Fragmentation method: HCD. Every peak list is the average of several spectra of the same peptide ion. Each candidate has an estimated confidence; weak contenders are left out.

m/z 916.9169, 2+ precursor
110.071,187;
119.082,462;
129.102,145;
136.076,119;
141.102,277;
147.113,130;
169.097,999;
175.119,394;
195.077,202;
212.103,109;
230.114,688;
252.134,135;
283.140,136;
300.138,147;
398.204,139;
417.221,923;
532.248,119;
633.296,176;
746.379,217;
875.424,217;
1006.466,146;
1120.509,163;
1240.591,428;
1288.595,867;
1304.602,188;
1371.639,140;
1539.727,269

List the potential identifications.
TQPAM(+15.99)PANMELTDGGQR - near certain

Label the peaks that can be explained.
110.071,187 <?>;
119.082,462 <?>;
129.102,145 <?>;
136.076,119 <?>;
141.102,277 <internal PA-28>;
147.113,130 <?>;
169.097,999 <internal PA>;
175.119,394 <y1>;
195.077,202 <?>;
212.103,109 <b2-18>;
230.114,688 <b2>;
252.134,135 <?>;
283.140,136 <internal PAN>;
300.138,147 <?>;
398.204,139 <b4>;
417.221,923 <y4>;
532.248,119 <y5>;
633.296,176 <y6>;
746.379,217 <y7>;
875.424,217 <y8>;
1006.466,146 <y9>;
1120.509,163 <y10>;
1240.591,428 <?>;
1288.595,867 <y12>;
1304.602,188 <?>;
1371.639,140 <y13-64>;
1539.727,269 <y15-64>

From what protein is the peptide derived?
Outer-membrane lipoprotein LolB (lolB, P61320), residues 180 to 196.

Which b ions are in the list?
b2 and b4.

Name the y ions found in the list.
y1, y4, y5, y6, y7, y8, y9, y10 and y12.

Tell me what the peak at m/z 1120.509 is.
For m/z 1120.509, the assignment is y10: the last 10 residues (NMELTDGGQR), charge 1+.